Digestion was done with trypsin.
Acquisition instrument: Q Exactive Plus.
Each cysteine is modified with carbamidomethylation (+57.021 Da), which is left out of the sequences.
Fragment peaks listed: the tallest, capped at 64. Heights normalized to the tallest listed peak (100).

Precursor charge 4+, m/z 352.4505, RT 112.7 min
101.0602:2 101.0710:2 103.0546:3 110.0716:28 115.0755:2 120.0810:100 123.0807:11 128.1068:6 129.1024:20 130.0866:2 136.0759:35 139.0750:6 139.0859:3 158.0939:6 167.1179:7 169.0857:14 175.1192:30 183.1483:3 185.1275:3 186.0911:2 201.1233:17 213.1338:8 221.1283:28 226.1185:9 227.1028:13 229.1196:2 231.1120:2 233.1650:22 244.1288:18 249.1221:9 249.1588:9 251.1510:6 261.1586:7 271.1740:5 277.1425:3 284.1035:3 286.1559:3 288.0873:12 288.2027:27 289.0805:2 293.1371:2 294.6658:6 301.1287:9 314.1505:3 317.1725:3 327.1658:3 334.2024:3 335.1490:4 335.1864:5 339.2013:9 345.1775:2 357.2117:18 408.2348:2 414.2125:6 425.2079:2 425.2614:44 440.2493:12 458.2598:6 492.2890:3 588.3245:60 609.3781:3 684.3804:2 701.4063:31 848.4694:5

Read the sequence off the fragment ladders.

A neutral mass of 1405.773 Da follows from the precursor at m/z 352.4505 with charge 4+.

For the y series, read from the C-terminus and start from water plus a proton (19.018):
y1 175.1192: +156.1014 = R
y2 288.2027: +113.0835 = L/I
y3 425.2614: +137.0587 = H
y4 588.3245: +163.0631 = Y
y5 701.4063: +113.0818 = L/I
y6 848.4694: +147.0631 = F
From the final y ion to the whole peptide (MH+): 558.31 = a stretch that the mass alone does not identify

Beginning at a proton (1.007), read the b ions from the N-terminus:
b2 244.1288: +243.1215 = possibly D + K, or R + S
b3 357.2117: +113.0829 = L/I
b4 458.2598: +101.0481 = T

Between the cleavages of b 458.2598 and y 848.4694, by the precursor mass: 101.06 = T

Result: [gap 243.1215]LTTFLYHLR, incomplete where a mass is shown. L is written for L/I.

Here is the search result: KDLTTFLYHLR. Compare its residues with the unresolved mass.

243.1215 Da is KD, whose residues add up to 243.122.
Its calculated mass is 1405.772 Da, and the precursor gives 1405.773.

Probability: 0.99
Peak assignments: imm. H (110.0716) | imm. F (120.0810) | imm. Y (136.0759) | y1-NH3 (158.0939) | y1 (175.1192) | int(DL-CO) (201.1233) | y3++ (213.1338) | int(TF-CO) (221.1283) | b2-H2O (226.1185) | b2-NH3 (227.1028) | int(DL) (229.1196) | int(TF-H2O) (231.1120) | int(FL-CO) (233.1650) | b2 (244.1288) | int(TF) (249.1221) | int(HL) (251.1510) | int(FL) (261.1586) | y2-NH3 (271.1740) | y4-NH3++ (286.1559) | y2 (288.2027) | y4++ (294.6658) | int(YH) (301.1287) | b3-H2O (339.2013) | b6-NH3++ (345.1775) | b3 (357.2117) | y3-NH3 (408.2348) | int(LYH) (414.2125) | y3 (425.2614) | b4-H2O (440.2493) | b4 (458.2598) | y4 (588.3245) | y5-NH3 (684.3804) | y5 (701.4063) | y6 (848.4694)